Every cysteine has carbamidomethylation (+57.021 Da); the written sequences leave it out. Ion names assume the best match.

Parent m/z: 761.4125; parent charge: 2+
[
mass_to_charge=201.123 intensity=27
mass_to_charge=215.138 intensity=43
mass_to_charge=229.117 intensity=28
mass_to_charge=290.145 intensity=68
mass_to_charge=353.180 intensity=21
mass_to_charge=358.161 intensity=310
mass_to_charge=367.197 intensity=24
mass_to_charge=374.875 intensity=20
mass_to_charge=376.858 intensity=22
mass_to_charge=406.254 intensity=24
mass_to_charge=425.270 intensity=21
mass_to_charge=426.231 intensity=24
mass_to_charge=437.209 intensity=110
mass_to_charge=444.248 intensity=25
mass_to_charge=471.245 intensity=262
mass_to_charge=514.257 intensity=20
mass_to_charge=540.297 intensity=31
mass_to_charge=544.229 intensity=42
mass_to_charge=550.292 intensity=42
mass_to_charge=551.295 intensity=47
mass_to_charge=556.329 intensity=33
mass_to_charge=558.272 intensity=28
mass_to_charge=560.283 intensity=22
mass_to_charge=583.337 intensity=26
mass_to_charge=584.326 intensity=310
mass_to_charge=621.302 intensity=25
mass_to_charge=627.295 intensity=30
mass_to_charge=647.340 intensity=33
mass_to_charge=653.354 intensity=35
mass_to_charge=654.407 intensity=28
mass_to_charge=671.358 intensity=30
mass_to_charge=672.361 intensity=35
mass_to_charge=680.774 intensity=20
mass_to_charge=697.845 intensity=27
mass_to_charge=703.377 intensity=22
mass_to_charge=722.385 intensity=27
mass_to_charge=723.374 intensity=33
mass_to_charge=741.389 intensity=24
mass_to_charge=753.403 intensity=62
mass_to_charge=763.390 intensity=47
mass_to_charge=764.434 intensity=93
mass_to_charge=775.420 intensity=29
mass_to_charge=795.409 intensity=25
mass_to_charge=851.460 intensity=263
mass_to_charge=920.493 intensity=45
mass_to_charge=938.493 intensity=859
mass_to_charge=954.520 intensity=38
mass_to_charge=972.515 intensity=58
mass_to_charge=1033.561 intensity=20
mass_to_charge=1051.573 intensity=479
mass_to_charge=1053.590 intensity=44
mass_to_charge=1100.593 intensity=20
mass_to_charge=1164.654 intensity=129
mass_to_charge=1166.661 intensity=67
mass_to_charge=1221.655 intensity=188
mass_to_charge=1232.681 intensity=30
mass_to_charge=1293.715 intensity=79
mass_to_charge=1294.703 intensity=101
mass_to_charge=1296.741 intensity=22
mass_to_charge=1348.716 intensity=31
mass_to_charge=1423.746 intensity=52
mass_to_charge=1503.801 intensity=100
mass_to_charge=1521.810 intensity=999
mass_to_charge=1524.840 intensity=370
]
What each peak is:
290.145	y2 +DR
437.209	y3 +F
550.292	y4 +L
764.434	y5 +K(hib)
851.460	y6 +S
426.231	y6 2+
938.493	y7 +S
1051.573	y8 +L
1164.654	y9 +I
1293.715	y10 +E
229.117	b2 +VE
358.161	b3 +E
471.245	b4 +I
584.326	b5 +L
671.358	b6 +S
972.515	b8 +SK(hib)
1232.681	b10 +LF
920.493	y7-H2O
1033.561	y8-H2O
703.377	y11-NH3 2+
653.354	b6-H2O
954.520	b8-H2O
201.123	a2
556.329	a5
1521.810	precursor
Candidates, best first:
1. VEEILSSK(hib)LFDR: very likely, 90%
Modifications: hydroxyisobutyrylation on K8
Precursor error: +1.2 ppm
Backbone bonds with an ion: 9 of 11
Taxon: Mus musculus
Order not shown by the fragments: V1-E2, D11-R12

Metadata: Organism of origin: Mus musculus. The sample: material: kidney. enzyme=trypsin. Acquisition was done on timsTOF Pro. Multiply charged fragments may be listed at their singly charged m/z, since the data were charge-deconvoluted.